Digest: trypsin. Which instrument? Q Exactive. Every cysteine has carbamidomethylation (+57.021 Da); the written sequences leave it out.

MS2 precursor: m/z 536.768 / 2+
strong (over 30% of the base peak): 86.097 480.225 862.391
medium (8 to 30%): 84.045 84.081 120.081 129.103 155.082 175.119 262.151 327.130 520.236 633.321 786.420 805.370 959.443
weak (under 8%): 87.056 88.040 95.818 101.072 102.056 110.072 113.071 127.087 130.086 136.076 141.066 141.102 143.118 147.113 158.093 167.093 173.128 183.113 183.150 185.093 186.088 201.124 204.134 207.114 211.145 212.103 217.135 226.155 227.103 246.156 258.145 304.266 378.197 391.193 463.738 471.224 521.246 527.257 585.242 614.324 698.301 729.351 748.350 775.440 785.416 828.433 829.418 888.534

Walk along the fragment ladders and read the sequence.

Precursor neutral mass is 1071.521 Da (m/z 536.768, charge state 2+).

From the C-terminus, the y series, with water plus one proton (19.018) as its origin:
y1 175.119: +156.101 = R
y2 262.151: +87.032 = S
y3 391.193: +129.042 = E
y4 520.236: +129.043 = E
y5 633.321: +113.085 = L/I
y6 748.350: +115.029 = D
y7 805.370: +57.020 = G
y8 862.391: +57.021 = G
y9 959.443: +97.052 = P
Going from the last y ion to the whole peptide (MH+): 113.09 = L/I

The peptide comes out as IPGGDLEESR, calculated mass 1071.520 Da. The masses do not tell L from I, so that choice is not read from the ladders.

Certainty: secure
Explained peaks:
ion	m/z
imm(E-H2O)	84.045
imm(L/I)	86.097
imm(D)	88.040
imm(E)	102.056
PG-CO internal	127.087
PG internal	155.082
y1-NH3	158.093
y1	175.119
a2	183.150
b2	211.145
PGG internal	212.103
y2	262.151
PGGD internal	327.130
y3	391.193
y9-H2O^2	471.224
y9^2	480.225
y4	520.236
y5	633.321
y6	748.350
y7	805.370
y8	862.391
y9	959.443